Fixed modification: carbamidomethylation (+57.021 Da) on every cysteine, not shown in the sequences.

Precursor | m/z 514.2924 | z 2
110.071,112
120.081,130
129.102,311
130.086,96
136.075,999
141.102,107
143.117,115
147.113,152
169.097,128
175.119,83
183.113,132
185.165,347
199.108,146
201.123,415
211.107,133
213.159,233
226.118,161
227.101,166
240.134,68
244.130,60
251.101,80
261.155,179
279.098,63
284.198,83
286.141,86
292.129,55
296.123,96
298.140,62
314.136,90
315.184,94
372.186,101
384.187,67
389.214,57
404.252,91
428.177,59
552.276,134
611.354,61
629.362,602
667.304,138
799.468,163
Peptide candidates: {"EVGLPQGTVK": "99%"}
Mods: none
Calculated mass: 1026.5710 Da
Error: -0.7 ppm
Explained intensity: 35%
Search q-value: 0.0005
Source protein: Malate synthase (aceB, Q1LNK3)
Position in protein: 232-241
Organism: Cupriavidus metallidurans
Observed mass: 1026.570 Da
Annotation: 129.102 = y1-H2O; 130.086 = y1-NH3; 147.113 = y1; 201.123 = a2; 211.107 = b2-H2O; 286.141 = b3; 315.184 = y6^2; 384.187 = internal-PQGT; 404.252 = y4; 611.354 = y6-H2O; 629.362 = y6; 799.468 = y8

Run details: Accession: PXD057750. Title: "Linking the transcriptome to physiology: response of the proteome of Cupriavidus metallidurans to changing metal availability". The specimen is from Cupriavidus metallidurans CH34. Sample details: medium: Tris-buffered mineral salt medium with sodium gluconate. The peptides result from digestion with trypsin. The mass spectrometer used was Orbitrap Exploris 480, with HCD as the fragmentation method.